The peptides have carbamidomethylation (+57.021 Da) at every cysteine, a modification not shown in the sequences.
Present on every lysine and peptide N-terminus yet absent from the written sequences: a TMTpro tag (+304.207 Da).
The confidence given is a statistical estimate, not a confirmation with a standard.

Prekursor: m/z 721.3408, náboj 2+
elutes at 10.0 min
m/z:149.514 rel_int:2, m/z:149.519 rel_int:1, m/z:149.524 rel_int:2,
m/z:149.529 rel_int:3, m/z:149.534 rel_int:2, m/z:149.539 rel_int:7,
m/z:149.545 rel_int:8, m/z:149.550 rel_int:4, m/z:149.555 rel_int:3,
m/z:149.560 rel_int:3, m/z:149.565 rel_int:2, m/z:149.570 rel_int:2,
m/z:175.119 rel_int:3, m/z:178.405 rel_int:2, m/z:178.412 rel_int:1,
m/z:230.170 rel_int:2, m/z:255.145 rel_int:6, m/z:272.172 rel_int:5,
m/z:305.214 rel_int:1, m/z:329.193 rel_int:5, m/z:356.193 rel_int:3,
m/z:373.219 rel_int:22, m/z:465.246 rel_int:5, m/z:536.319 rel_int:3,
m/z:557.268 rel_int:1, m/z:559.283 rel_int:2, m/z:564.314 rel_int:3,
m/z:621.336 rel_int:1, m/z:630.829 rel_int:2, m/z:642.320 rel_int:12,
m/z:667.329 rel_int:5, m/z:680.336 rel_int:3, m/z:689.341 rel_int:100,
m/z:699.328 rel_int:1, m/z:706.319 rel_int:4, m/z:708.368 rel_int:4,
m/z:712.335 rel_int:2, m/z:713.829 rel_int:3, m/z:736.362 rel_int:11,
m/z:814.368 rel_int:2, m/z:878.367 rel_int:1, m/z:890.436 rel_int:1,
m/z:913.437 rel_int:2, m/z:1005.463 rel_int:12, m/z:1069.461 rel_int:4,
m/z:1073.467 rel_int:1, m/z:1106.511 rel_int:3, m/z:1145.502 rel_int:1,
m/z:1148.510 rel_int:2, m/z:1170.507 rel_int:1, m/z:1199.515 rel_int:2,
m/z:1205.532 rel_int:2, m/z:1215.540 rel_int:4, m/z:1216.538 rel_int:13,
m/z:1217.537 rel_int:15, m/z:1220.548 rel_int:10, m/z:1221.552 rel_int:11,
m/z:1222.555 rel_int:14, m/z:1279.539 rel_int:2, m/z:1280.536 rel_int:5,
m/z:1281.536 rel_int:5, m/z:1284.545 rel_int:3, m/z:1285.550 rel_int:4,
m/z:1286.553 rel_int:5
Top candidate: CVGDM(+15.99)ADTPR 99%
Formula: C51[13C]7H97N15[15N]2O21S2
Matched intensity: 57%
Bonds covered: 8 of 9
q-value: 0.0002
Cleavage: one end was not made by the enzyme
Stretches of unproven order: A6-D7
Peak assignments: 175.119 [y1], 255.145 [y2-NH3], 272.172 [y2], 305.214 [tag ion], 356.193 [y3-NH3], 373.219 [y3], 465.246 [b1], 536.319 [a2], 559.283 [y5], 564.314 [b2], 621.336 [b3], 642.320 [y6-CH4SO], 689.341 [prec-CH4SO 2+], 706.319 [y6], 708.368 [a4], 712.335 [prec-H2O 2+], 736.362 [b4], 814.368 [y8-CH4SO], 878.367 [y8], 890.436 [b6-CH4SO], 913.437 [y9-CH4SO], 1005.463 [b7-CH4SO], 1069.461 [b7], 1106.511 [b8-CH4SO], 1170.507 [b8]

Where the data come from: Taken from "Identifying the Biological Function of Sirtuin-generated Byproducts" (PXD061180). Source organism: Homo sapiens. HCT116 NP-40 lysates treated 30 min with 1 mM metabolite or water, heated 48-58 °C, soluble fraction pooled, SP3 trypsin/LysC digestion, TMTpro labelling, basic RP fractionation (12 fractions), nanoLC-MS/MS on Orbitrap Fusion Lumos, HCD MS2. Sample conditions: strain: HCT116; material: cell lysate; extract: soluble fraction after 48-58 °C heat gradient; multiplexed treatments: water control, O-acetyl-ADP-ribose, ADP-ribose, nicotinamide, NAD, AMP (1 mM each). Cleaved with trypsin. For these measurements the instrument was Orbitrap Fusion Lumos and fragmentation was done by HCD.